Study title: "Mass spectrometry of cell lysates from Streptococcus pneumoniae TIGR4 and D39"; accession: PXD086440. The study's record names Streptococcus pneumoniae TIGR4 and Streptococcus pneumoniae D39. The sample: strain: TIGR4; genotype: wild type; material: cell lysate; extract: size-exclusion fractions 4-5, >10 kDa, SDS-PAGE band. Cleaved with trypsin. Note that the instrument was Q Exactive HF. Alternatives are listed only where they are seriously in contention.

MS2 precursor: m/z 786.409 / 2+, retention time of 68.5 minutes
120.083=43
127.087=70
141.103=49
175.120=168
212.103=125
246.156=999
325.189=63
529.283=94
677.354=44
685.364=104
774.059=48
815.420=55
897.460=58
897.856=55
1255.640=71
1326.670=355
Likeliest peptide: AMPNLNVFRPADAR (fairly confident)
Mods: none; Elemental formula: C68H110N22O19S; Calculated monoisotopic mass: 1570.8038 Da; Explained intensity: 87%; Bond coverage: 4 of 13; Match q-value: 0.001; Protein's organism: Streptococcus pneumoniae; Observed mass: 1570.803 Da; Order not shown by the fragments: A1-F8, P10-D12
Peak identities: 175.12 = y1+, 246.16 = y2+, 529.28 = y5+, 685.36 = y6+, 1326.67 = b12+, 815.42 = y7-NH3+, 1255.64 = y11-NH3+, 212.10 = internal-PN, 325.19 = internal-PNL, 120.08 = Imm-F